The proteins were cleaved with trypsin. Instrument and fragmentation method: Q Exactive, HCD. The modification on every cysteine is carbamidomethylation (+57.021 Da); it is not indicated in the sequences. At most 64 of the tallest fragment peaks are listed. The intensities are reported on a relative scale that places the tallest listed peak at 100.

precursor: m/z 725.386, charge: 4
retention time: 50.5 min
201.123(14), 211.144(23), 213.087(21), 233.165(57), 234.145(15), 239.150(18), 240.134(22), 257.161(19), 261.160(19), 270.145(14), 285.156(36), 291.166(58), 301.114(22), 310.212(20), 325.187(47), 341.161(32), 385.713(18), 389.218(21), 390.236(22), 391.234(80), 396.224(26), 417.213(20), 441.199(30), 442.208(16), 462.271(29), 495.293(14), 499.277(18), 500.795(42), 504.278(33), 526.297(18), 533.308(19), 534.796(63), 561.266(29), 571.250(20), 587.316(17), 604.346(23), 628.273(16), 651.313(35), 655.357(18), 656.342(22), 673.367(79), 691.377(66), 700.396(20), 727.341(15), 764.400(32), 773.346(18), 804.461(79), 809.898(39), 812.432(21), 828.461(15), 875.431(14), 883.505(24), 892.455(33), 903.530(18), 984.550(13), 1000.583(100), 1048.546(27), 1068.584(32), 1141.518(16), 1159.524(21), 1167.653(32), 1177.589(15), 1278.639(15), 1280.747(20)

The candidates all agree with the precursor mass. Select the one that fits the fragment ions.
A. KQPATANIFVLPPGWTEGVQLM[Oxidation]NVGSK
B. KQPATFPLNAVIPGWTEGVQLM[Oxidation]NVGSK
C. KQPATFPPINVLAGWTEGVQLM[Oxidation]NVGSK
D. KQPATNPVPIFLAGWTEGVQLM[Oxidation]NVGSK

Select B (KQPATFPLNAVIPGWTEGVQLM[Oxidation]NVGSK).

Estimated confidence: 0.99
Annotation:
ion	m/z
internal-PL	211.144
y2	234.145
b2-H2O	239.150
b2-NH3	240.134
b2	257.161
internal-PAT	270.145
internal-NAV	285.156
y3	291.166
internal-VIP	310.212
internal-PLN	325.187
internal-PGW	341.161
b7++	385.713
y4	390.236
internal-PLNA	396.224
internal-PATF	417.213
internal-PGWT	442.208
internal-PLNAV	495.293
b9++	499.277
y5	504.278
b5	526.297
b10++	534.796
internal-PGWTE	571.250
y6-CH4SO	587.316
internal-PGWTEG	628.273
y6	651.313
b6-H2O	655.357
b6-NH3	656.342
b6	673.367
y7-CH4SO	700.396
y7	764.400
y15++	809.898
y8-CH4SO	828.461
y8-NH3	875.431
b8	883.505
y8	892.455
y10-CH4SO	984.550
y10	1048.546
b10	1068.584
b11	1167.653
y11	1177.589
y12	1278.639
b12	1280.747